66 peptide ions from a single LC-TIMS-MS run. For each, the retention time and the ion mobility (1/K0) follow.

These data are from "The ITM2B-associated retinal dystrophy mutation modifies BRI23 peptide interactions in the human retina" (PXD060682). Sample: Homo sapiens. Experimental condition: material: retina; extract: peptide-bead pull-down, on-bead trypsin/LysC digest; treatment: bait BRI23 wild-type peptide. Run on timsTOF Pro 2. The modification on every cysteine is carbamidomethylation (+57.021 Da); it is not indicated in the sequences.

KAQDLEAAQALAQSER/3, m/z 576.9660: 20.4 min, 1/K0 0.894
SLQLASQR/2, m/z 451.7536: 11.8 min, 1/K0 0.806
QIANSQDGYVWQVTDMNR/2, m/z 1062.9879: 32.1 min, 1/K0 1.198
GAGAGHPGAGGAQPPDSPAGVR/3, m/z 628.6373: 10.6 min, 1/K0 0.861
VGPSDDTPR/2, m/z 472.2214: 7.2 min, 1/K0 0.800
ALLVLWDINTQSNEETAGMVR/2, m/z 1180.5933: 41.9 min, 1/K0 1.238
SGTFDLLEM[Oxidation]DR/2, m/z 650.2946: 35.0 min, 1/K0 0.951
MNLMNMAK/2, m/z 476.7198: 24.2 min, 1/K0 0.831
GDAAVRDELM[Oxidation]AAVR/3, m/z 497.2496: 28.1 min, 1/K0 0.830
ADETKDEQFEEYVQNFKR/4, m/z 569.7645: 30.2 min, 1/K0 0.832
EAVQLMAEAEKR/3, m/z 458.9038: 18.6 min, 1/K0 0.790
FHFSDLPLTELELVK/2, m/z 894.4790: 41.9 min, 1/K0 1.159
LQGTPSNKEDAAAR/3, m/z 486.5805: 6.2 min, 1/K0 0.755
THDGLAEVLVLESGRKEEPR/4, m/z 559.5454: 28.7 min, 1/K0 0.860
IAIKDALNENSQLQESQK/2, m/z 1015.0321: 21.6 min, 1/K0 1.194
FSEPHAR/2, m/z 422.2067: 6.8 min, 1/K0 0.768
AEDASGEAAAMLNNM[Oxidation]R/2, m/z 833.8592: 30.8 min, 1/K0 1.056
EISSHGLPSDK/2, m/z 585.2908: 9.3 min, 1/K0 0.900
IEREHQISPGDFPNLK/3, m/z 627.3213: 22.4 min, 1/K0 0.872
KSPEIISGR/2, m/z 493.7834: 9.1 min, 1/K0 0.823
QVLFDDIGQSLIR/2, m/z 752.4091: 38.9 min, 1/K0 1.041
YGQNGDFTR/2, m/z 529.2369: 9.9 min, 1/K0 0.856
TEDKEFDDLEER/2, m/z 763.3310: 16.3 min, 1/K0 1.037
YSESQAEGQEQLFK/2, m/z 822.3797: 20.1 min, 1/K0 1.050
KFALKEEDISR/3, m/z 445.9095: 14.2 min, 1/K0 0.787
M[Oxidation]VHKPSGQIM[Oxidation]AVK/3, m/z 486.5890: 7.4 min, 1/K0 0.809
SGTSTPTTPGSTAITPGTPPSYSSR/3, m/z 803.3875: 20.1 min, 1/K0 0.950
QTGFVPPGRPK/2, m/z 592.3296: 12.6 min, 1/K0 0.901
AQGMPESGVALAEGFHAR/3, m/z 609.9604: 29.0 min, 1/K0 0.937
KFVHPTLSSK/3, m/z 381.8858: 9.5 min, 1/K0 0.768
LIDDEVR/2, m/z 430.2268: 12.0 min, 1/K0 0.803
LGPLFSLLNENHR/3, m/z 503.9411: 37.8 min, 1/K0 0.820
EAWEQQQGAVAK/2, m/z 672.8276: 12.2 min, 1/K0 0.957
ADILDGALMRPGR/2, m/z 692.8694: 29.1 min, 1/K0 1.002
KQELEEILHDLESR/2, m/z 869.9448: 37.9 min, 1/K0 1.111
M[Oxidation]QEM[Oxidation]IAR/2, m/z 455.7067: 12.0 min, 1/K0 0.821
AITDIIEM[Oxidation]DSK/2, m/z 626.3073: 31.3 min, 1/K0 0.933
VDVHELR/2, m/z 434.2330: 10.8 min, 1/K0 0.814
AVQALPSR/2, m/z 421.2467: 10.4 min, 1/K0 0.768
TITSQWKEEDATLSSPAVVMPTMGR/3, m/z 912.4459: 33.6 min, 1/K0 1.190
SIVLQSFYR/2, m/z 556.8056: 31.4 min, 1/K0 0.879
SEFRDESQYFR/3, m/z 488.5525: 19.0 min, 1/K0 0.789
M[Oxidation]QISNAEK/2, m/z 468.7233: 8.9 min, 1/K0 0.801
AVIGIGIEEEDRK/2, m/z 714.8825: 21.1 min, 1/K0 1.032
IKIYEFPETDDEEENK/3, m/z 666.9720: 25.3 min, 1/K0 0.897
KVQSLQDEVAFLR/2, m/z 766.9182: 31.2 min, 1/K0 1.064
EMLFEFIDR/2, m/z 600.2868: 39.8 min, 1/K0 0.917
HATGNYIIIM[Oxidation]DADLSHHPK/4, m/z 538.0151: 28.9 min, 1/K0 0.810
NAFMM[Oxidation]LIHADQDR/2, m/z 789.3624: 31.9 min, 1/K0 1.092
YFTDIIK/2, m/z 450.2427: 27.2 min, 1/K0 0.804
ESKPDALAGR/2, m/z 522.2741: 7.3 min, 1/K0 0.838
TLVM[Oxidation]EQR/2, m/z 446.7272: 7.7 min, 1/K0 0.782
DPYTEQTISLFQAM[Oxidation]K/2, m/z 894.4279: 40.6 min, 1/K0 1.115
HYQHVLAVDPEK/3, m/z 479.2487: 12.2 min, 1/K0 0.821
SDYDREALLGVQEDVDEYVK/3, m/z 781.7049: 36.3 min, 1/K0 0.944
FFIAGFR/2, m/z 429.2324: 34.1 min, 1/K0 0.757
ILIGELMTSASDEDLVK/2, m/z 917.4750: 39.8 min, 1/K0 1.161
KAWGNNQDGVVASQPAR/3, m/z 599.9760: 11.8 min, 1/K0 0.896
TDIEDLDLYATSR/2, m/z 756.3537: 31.8 min, 1/K0 1.042
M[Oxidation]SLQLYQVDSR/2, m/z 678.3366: 28.9 min, 1/K0 0.973
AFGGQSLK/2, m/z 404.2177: 11.0 min, 1/K0 0.753
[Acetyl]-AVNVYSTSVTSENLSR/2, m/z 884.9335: 29.6 min, 1/K0 1.174
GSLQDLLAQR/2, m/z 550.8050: 31.4 min, 1/K0 0.887
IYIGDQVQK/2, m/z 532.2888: 15.5 min, 1/K0 0.872
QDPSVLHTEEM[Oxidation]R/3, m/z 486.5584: 14.3 min, 1/K0 0.784
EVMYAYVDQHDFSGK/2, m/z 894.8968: 25.5 min, 1/K0 1.158